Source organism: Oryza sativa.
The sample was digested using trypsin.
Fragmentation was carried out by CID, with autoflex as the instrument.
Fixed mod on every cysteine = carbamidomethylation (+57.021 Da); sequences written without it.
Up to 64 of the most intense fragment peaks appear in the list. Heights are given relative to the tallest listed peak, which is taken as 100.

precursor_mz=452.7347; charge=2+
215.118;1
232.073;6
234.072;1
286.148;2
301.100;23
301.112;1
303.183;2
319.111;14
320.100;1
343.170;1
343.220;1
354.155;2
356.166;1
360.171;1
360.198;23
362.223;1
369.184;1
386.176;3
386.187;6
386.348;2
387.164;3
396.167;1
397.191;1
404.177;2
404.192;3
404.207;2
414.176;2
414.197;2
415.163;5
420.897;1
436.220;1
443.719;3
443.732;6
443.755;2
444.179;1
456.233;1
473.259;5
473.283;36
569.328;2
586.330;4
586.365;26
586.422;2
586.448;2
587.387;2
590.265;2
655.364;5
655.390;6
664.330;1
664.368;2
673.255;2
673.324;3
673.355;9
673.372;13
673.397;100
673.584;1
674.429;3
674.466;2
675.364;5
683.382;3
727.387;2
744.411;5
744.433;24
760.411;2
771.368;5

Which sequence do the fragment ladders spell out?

The 2+ precursor ion, m/z 452.7347, has neutral mass 903.455 Da.

Here is the y series, read from the C-terminus and starting from water plus a proton (19.018):
y 360.198: +341.180 = residues not identified by this step
y 473.283: +113.085 = L/I
y 586.365: +113.082 = L/I
y 673.397: +87.032 = S
y 744.433: +71.036 = A
From the final y ion to the full peptide (MH+): 160.03 = C(+57.02)

Starting from a proton (1.007), the b series reads from the N-terminus:
b2 232.073: +231.066 = a gap that may be A + C(+57.02) (this step gives no order)
b3 319.111: +87.038 = S

So far the sequence reads CASLL<341.180>, with masses in place of the unread parts. L = Leu or Ile.

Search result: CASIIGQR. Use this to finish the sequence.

341.180: GQR, 341.181 by calculation
Peptide mass: 903.460 Da (calculated).

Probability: 0.99
Ion assignments:
* 673.397 = y6
* 473.283 = y4
* 586.365 = y5
* 744.433 = y7
* 360.198 = y3
* 301.100 = b3-18
* 319.111 = b3
* 443.732 = precursor-18(2+)
* 655.390 = y6-18
* 232.073 = b2
* 414.176 = b4-18
* 286.148 = y2-17
* 343.170 = y3-17